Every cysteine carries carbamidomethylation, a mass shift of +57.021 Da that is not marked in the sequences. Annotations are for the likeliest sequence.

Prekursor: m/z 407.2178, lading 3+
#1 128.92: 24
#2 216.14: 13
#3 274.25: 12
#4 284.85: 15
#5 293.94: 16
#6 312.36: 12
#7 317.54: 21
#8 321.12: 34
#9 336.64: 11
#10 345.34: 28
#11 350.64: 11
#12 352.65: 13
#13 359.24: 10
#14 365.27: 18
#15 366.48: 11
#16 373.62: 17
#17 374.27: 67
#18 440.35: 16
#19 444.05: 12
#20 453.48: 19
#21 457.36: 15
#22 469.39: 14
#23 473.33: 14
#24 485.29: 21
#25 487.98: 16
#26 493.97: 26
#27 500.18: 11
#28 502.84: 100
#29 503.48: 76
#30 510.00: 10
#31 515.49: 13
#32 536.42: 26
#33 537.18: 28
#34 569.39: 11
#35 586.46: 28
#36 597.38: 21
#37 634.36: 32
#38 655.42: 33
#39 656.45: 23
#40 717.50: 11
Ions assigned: y9^2 502.84, y4 374.27, y6 634.36, b5 586.46, b5^2 293.94, b4-NH3 440.35, b9^2 487.98, b5-H2O^2 284.85, b4 457.36, b2 216.14, b3-NH3 312.36, b6 717.50, b6^2 359.24
First choice: SKLQEMEGAVK
Conf.: secure
Competing matches: -
Mods: none; Precursor error: +3.1 ppm; Share of listed intensity explained: 39%; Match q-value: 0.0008; Source protein: Myosin-11 (MYH11, A0A3Q1LWN6); Location: 1806-1816; Neutral mass: 1218.632 Da; Residues the ladder does not order: S1-K2, L3-Q4, G8-A9, V10-K11

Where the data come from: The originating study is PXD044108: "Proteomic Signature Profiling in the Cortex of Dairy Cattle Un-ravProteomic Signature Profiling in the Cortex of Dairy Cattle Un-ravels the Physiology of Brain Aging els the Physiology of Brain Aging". Sample species: Bos taurus. Digestion: trypsin. The peptide ions were fragmented by CID; the mass spectrometer was LTQ Orbitrap. Fragment m/z values are accurate only to about 0.5.